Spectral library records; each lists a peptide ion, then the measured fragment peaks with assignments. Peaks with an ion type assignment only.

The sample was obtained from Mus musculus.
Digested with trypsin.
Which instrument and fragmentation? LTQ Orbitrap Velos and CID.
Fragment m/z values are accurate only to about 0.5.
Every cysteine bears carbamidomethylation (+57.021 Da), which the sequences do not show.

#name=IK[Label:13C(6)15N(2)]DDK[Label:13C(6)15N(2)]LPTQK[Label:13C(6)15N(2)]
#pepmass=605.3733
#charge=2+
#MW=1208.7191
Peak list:
365.44 182 b3+ or b6++
367.25 86 y3-NH3+
384.29 84 y3+
480.36 127 b4+
481.39 446 y4+
548.83 715 y9++
729.54 206 b6+
730.51 434 y6+
731.52 154 y6+ iso1
845.58 154 y7+
846.62 99 y7+ iso1
927.68 133 b8+
942.60 114 y8-H2O+
960.66 999 y8+
961.65 389 y8+ iso1
P(correct): 0.99

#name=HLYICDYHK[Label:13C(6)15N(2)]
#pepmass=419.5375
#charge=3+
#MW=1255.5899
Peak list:
136.09 64 imm Y
155.15 85 y1+
223.19 107 a2+
228.28 213 y3++
251.22 404 b2+
274.32 70 y2-H2O+
285.79 43 y4++
292.29 100 y2+
356.87 172 y5-H2O++
365.66 267 y5++
396.32 999 b3-H2O+
397.37 151 b3-H2O+ iso1
437.36 58 y3-H2O+
455.38 245 y3+
503.51 572 y7++
527.36 544 b4+
528.40 210 b4+ iso1
570.34 656 y4+
571.27 171 y4+ iso1
730.43 502 y5+
731.45 134 y5+ iso1
802.52 165 b6+
803.53 49 b6+ iso1
843.62 54 y6+
965.52 56 b7+
P(correct): 0.99

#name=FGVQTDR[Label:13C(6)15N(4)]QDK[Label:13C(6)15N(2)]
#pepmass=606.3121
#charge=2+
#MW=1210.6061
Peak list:
504.49 568 y8++
532.84 363 y9++
533.45 236 b5+
564.42 999 y4+
565.48 318 y4+ iso1
648.51 176 b6+
679.49 257 y5+
762.51 237 y6-H2O+
780.59 833 y6+
781.62 165 y6+ iso1
908.60 445 y7+
1057.65 488 b9+
1058.61 163 b9+ iso1
P(correct): 0.99

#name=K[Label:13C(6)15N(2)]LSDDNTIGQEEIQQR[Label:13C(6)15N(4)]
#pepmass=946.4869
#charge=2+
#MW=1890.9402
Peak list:
313.40 68 y2+
434.49 58 b4-H2O+
441.37 143 y3+
452.42 95 b4+
549.23 54 b5-H2O+
554.36 105 y4+
567.38 112 b5+
664.53 56 b6-NH3+
683.54 74 y5+
764.59 38 b7-H2O+
782.62 67 b7+
812.65 79 y6+
877.61 158 b8-H2O+
895.59 124 b8+
896.76 83 b8+ iso1
979.64 76 y8-H2O+
997.60 999 y8+
998.58 360 y8+ iso1
1110.58 319 y9+
1192.66 59 b11-NH3+
1209.56 110 b11+
1211.71 89 y10+
1308.74 60 y11-NH3+
1320.71 46 b12-H2O+
1325.81 272 y11+
1326.74 192 y11+ iso1
1338.73 57 b12+
1339.86 46 b12+ iso1
1440.63 164 y12+
1555.86 56 y13+
1642.95 45 y14+
1643.99 51 y14+ iso1
P(correct): 0.99